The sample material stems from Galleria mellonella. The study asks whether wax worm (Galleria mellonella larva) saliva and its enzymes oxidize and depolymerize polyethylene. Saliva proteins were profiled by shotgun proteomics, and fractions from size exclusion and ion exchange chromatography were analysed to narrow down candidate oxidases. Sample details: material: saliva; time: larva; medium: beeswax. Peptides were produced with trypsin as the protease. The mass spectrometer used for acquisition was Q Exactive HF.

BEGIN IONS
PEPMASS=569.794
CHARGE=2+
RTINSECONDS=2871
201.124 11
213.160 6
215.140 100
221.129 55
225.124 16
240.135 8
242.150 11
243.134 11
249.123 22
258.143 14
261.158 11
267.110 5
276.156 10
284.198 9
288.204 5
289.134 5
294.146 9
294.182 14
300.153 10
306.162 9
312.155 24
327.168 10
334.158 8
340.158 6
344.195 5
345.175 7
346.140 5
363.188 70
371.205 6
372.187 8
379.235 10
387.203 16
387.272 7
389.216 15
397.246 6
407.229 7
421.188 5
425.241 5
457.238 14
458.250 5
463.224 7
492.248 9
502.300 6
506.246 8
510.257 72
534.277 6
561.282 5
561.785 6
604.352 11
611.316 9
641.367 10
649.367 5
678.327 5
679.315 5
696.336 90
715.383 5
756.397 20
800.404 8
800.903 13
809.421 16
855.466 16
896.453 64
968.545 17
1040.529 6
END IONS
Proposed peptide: EISLWFSEK, probability 99%
Formula: C54H79N11O16; Calculated mass: 1137.5706 Da; Matched intensity: 59%; Bonds covered: 6 of 8; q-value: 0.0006; From protein: Nucleoside diphosphate kinase (NDPK, A0A3G1T1K4); Location: 153-161; Protein's organism: Galleria mellonella; Observed mass: 1137.573 Da; Residues whose order the peaks leave open: E1-I2, E8-K9
Peaks accounted for:
int IS: 201.124
a2+: 215.140
b2-H2O+: 225.124
b2+: 243.134
y2-H2O+: 258.143
y2+: 276.156
int WF-CO: 306.162
b3-H2O+: 312.155
int WF: 334.158
y5-NH3++: 340.158
y3-H2O+: 345.175
y3+: 363.188
int SLW: 387.203
int WFS: 421.188
b4-H2O+: 425.241
y4-H2O+: 492.248
y4+: 510.257
precursor-NH3++: 561.282
precursor-NH3++ isotope: 561.785
b5-H2O+: 611.316
y5-H2O+: 678.327
y5-NH3+: 679.315
y5+: 696.336
y6+: 809.421
y7+: 896.453